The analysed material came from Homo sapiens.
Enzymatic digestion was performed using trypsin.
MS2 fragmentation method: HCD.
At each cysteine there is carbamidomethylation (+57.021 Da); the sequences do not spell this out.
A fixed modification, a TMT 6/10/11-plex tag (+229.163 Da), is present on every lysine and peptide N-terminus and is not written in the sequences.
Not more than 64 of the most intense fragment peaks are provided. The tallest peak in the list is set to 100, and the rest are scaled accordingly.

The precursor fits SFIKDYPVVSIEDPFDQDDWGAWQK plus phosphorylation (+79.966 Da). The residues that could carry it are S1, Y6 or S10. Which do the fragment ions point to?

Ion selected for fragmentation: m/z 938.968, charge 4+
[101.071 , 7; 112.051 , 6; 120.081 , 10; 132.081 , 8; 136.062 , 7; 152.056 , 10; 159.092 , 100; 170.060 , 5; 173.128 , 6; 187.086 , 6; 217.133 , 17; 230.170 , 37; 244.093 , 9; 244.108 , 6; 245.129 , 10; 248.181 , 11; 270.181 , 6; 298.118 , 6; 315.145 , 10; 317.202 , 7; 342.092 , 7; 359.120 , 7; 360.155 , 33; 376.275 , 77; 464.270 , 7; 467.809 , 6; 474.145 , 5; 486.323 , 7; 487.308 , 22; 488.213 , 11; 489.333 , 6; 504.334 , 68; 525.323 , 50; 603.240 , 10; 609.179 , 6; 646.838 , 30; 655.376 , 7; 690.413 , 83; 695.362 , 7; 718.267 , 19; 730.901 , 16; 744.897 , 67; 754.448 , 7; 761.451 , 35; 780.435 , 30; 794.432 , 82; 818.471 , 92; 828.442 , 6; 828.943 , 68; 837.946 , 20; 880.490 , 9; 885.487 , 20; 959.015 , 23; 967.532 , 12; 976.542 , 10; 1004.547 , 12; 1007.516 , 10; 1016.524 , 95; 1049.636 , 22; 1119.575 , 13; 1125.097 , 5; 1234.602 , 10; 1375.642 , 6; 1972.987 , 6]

site: Y6 | peptide: SFIKDY(+79.97)PVVSIEDPFDQDDWGAWQK. ion(s): b6++ at 646.838, b8++ at 744.897 and b9++ at 794.432 | fits: Y6 | does not fit: S10. The ion evidence from b1+ at 317.202, b5++ at 525.323 and b5+ at 1049.636 matches a modified Y6 and not a modification on S1.

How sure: confident
Fragment assignments: 376.28 -> y1+, 504.33 -> y2+, 690.41 -> y3+, 761.45 -> y4+, 818.47 -> y5+, 1004.55 -> y6+, 1119.58 -> y7+, 1234.60 -> y8+, 317.20 -> b1+, 464.27 -> b2+, 467.81 -> b4++, 1049.64 -> b5+, 525.32 -> b5++, 646.84 -> b6++, 695.36 -> b7++, 744.90 -> b8++, 794.43 -> b9++, 837.95 -> b10++, 959.02 -> b12++, 1016.52 -> b13++, 486.32 -> y2-H2O+, 487.31 -> y2-NH3+, 828.94 -> b10-H2O++, 885.49 -> b11-H2O++, 1007.52 -> b13-H2O++, 217.13 -> int PF-CO, 244.09 -> int DQ, 244.11 -> int WG, 245.13 -> int PF, 315.15 -> int WQ, 359.12 -> int DQD, 360.16 -> int DPF, 474.15 -> int DQDD, 488.21 -> int PFDQ, 603.24 -> int PFDQD, 718.27 -> int PFDQDD, 101.07 -> imm(Q), 120.08 -> imm(F), 159.09 -> imm(W), 230.17 -> whole tag